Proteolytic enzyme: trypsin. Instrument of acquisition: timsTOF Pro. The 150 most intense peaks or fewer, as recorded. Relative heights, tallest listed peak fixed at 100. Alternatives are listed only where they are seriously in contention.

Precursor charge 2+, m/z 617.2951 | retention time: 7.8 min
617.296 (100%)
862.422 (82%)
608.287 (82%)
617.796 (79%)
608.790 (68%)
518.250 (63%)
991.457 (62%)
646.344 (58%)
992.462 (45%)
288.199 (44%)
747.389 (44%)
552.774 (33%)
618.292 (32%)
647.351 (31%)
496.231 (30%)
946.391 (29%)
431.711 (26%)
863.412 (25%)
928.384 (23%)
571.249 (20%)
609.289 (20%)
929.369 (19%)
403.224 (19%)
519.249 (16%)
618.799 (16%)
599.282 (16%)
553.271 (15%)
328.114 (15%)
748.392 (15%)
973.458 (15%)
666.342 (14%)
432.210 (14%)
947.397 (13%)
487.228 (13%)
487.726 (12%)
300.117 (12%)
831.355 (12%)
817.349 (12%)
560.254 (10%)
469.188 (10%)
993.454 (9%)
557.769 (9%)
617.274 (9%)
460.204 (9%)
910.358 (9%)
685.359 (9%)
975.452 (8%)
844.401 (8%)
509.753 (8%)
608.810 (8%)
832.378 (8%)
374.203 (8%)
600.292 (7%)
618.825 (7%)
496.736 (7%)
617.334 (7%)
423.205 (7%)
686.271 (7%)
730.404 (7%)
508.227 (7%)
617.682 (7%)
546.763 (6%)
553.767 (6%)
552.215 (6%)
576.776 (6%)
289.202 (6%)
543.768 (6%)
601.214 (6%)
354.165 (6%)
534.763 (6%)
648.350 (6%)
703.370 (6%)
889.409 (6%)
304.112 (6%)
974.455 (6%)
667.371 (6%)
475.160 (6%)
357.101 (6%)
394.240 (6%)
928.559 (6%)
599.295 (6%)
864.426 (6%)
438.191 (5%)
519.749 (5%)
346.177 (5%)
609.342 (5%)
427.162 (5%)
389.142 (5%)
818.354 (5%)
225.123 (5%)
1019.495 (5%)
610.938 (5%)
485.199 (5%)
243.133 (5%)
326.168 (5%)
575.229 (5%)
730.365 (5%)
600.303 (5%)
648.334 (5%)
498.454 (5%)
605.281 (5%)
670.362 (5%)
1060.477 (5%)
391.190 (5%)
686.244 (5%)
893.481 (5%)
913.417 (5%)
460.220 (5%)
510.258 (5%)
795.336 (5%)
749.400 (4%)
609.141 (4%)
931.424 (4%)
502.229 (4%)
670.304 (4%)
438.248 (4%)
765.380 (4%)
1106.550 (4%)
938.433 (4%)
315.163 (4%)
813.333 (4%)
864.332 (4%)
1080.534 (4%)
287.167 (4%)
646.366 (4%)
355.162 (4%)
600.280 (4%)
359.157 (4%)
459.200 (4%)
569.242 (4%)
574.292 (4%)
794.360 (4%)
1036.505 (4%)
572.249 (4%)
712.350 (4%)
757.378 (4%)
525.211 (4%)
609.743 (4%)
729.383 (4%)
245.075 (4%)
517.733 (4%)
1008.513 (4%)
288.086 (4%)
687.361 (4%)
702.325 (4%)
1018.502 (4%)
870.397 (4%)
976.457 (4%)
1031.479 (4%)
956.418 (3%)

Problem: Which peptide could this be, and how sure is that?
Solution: ELEDTKDDLR
Conf.: secure, 99%
Not ruled out: n/a

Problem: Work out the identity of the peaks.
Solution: b2-H2O = 225.12 | b2 = 243.13 | int ED = 245.08 | y2 = 288.20 | y2 isotope = 289.20 | y5-NH3^2 = 315.16 | b3-H2O = 354.17 | y6^2 = 374.20 | y3 = 403.22 | y7^2 = 431.71 | y7^2 isotope = 432.21 | int LEDT = 459.20 | b4-H2O = 469.19 | y8-H2O^2 = 487.23 | y8-H2O^2 isotope = 487.73 | y8^2 = 496.23 | y8^2 isotope = 496.74 | y4 = 518.25 | y4 isotope = 519.25 | y9-H2O^2 = 543.77 | y9^2 = 552.77 | y9^2 isotope = 553.27 | precursor-H2O^2 = 608.29 | precursor-H2O^2 isotope = 608.79 | precursor-H2O^2 2nd isotope = 609.29 | precursor^2 = 617.30 | precursor^2 isotope = 617.80 | y5 = 646.34 | y5 isotope = 647.35 | y5 2nd isotope = 648.35 | y6-H2O = 729.38 | y6-NH3 = 730.37 | y6 = 747.39 | y6 isotope = 748.39 | y6 2nd isotope = 749.40 | b7 = 831.36 | y7-H2O = 844.40 | y7 = 862.42 | b8-H2O = 928.38 | b8-NH3 = 929.37 | b8 = 946.39 | b8 isotope = 947.40 | y8 = 991.46 | y8 isotope = 992.46

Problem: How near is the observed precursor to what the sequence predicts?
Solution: Using the theoretical m/z of 617.3015, one obtains an error of -10.4 ppm.